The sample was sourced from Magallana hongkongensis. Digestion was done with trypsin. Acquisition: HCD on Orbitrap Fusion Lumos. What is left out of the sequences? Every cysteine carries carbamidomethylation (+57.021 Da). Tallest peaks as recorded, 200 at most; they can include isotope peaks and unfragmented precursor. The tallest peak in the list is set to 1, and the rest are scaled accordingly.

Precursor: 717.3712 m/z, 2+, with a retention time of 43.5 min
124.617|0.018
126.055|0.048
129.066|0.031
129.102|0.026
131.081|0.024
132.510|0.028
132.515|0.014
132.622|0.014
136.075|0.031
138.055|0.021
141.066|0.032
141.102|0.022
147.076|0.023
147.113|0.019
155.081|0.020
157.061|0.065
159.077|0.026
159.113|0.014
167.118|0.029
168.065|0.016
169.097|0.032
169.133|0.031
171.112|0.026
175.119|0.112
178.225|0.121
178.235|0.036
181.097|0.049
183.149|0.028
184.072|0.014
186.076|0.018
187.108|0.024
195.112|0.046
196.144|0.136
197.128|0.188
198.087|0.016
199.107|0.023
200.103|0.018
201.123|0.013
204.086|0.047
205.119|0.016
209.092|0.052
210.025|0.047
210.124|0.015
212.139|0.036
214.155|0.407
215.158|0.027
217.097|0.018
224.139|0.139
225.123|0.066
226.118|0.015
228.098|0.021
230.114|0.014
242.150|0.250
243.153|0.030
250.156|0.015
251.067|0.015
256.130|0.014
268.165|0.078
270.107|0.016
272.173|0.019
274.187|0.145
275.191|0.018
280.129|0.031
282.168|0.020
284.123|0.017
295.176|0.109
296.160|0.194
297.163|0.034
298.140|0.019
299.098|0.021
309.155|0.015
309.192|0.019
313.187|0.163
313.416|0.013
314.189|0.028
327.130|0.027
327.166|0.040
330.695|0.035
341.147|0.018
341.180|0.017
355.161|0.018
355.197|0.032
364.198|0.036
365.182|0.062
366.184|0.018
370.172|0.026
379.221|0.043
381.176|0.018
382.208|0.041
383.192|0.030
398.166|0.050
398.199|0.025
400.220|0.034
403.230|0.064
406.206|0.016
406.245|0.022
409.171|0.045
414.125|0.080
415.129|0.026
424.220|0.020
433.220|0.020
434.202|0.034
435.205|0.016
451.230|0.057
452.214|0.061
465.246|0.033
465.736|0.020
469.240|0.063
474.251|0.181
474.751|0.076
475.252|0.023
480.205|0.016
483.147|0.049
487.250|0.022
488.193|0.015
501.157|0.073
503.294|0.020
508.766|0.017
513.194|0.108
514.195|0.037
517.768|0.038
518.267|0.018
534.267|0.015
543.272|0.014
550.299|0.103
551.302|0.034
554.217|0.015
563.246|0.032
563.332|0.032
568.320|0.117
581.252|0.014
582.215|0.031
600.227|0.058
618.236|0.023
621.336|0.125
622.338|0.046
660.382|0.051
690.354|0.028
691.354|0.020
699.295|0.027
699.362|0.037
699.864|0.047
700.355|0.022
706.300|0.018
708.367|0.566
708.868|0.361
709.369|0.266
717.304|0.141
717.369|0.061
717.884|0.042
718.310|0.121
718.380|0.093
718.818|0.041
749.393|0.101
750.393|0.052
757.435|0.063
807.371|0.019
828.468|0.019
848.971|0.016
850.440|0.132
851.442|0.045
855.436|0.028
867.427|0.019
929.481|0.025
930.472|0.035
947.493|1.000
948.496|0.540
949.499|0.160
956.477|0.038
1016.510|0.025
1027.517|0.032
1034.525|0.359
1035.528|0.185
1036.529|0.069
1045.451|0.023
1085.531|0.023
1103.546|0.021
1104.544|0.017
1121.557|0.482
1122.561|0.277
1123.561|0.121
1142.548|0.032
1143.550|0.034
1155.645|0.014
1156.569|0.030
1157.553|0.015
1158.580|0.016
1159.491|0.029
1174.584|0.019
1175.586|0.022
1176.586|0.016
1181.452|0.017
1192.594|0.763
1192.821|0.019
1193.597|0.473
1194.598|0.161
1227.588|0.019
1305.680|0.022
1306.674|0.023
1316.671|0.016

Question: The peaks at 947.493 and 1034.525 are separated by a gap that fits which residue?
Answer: The spacing of 87.032 matches serine (S), whose residue mass is 87.032.

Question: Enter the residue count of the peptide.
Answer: It contains 13 residues.

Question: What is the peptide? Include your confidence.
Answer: QLASSPTQAFEVR (confidence 0.99)

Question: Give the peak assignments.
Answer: 131.081 AS-CO internal, 141.066 AS-H2O internal, 159.077 AS internal, 171.112 PT-CO internal, 175.119 y1, 181.097 PT-H2O internal, 199.107 PT internal, 200.103 QA internal, 214.155 a2, 215.158 a2 iso1, 224.139 b2-H2O, 225.123 b2-NH3, 230.114 TQ internal, 242.150 b2, 243.153 b2 iso1, 274.187 y2, 275.191 y2 iso1, 295.176 b3-H2O, 296.160 b3-NH3, 297.163 b3-NH3 iso1, 309.155 PTQ-H2O internal, 313.187 b3, 314.189 b3 iso1, 327.166 PTQ internal, 382.208 b4-H2O, 383.192 b4-NH3, 400.220 b4, 403.230 y3, 465.246 y8-H2O++, 465.736 y8-NH3++, 469.240 b5-H2O, 474.251 y8++, 474.751 y8++ iso1, 475.252 y8++ iso2, 487.250 b5, 508.766 y9-H2O++, 517.768 y9++, 518.267 y9++ iso1, 550.299 y4, 551.302 y4 iso1, 621.336 y5, 622.338 y5 iso1, 708.367 p-H2O++, 708.868 p-H2O++ iso1, 709.369 p-H2O++ iso2, 717.369 p++, 749.393 y6, 750.393 y6 iso1, 850.440 y7, 851.442 y7 iso1, 867.427 b9-NH3, 929.481 y8-H2O, 930.472 y8-NH3, 947.493 y8, 948.496 y8 iso1, 949.499 y8 iso2, 1016.510 y9-H2O, 1034.525 y9, 1035.528 y9 iso1, 1036.529 y9 iso2, 1103.546 y10-H2O, 1104.544 y10-H2O iso1, 1121.557 y10, 1122.561 y10 iso1, 1123.561 y10 iso2, 1142.548 b11-H2O, 1143.550 b11-H2O iso1, 1174.584 y11-H2O, 1175.586 y11-H2O iso1, 1176.586 y11-H2O iso2, 1192.594 y11, 1193.597 y11 iso1, 1194.598 y11 iso2, 1305.680 y12, 1306.674 y12 iso1

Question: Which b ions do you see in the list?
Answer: b2, b3, b4 and b5.